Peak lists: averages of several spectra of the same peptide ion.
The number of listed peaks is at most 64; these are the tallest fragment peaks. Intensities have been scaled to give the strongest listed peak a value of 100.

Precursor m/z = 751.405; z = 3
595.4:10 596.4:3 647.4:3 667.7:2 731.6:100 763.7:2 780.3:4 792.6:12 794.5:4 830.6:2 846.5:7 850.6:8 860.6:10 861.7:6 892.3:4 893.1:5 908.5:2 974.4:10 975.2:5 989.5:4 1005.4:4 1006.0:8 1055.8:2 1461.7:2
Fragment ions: y_3 +GSK(itraq8) = 595.4, b_5 = 846.5, b_10 = 1461.7, b_10++ = 731.6, b_11++ +P = 780.3, y_3 13C = 596.4
Call: (itraq8)-GIEIESHEFDPVGSK(itraq8)
Conf.: 90%
Mods: an iTRAQ 8-plex tag on the N-terminus and an iTRAQ 8-plex tag on K15; Chemical formula: C86[13C]14H158N24[15N]2O32; Monoisotopic mass: 2251.1946 Da; Explained intensity: 58%; Bonds covered: 4 of 14

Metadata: Sample from Arabidopsis thaliana. Fragmented using CID. Expect fragment mass errors of up to 0.5 m/z.